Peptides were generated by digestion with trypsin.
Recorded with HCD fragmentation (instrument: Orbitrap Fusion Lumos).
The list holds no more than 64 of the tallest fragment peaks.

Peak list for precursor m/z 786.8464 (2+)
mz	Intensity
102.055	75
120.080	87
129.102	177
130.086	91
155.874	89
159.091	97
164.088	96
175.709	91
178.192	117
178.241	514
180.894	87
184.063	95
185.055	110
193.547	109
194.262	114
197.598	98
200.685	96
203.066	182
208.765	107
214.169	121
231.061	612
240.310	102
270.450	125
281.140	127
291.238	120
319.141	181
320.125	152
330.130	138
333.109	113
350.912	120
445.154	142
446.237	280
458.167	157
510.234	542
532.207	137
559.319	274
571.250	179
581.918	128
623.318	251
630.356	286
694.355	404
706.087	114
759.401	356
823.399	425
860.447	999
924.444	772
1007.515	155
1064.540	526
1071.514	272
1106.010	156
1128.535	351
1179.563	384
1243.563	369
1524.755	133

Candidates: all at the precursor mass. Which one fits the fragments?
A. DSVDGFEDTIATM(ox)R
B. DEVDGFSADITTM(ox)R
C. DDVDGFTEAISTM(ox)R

C fits best. Matched b and y ions per candidate: 2 for A, 1 for B and 11 for C.

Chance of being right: 0.99
Fragment assignments: 860.447 y8-CH4SO, 924.444 y8, 231.061 b2, 510.234 y4, 1064.540 y10-CH4SO, 823.399 y7, 694.355 y6, 1179.563 y11-CH4SO, 1243.563 y11, 759.401 y7-CH4SO, 1128.535 y10, 630.356 y6-CH4SO, 446.237 y4-CH4SO, 559.319 y5-CH4SO, 1071.514 y9, 623.318 y5, 203.066 a2, 1007.515 y9-CH4SO, 320.125 internal DGF, 445.154 b4, 330.130 b3, 120.080 Imm-F, 102.055 Imm-E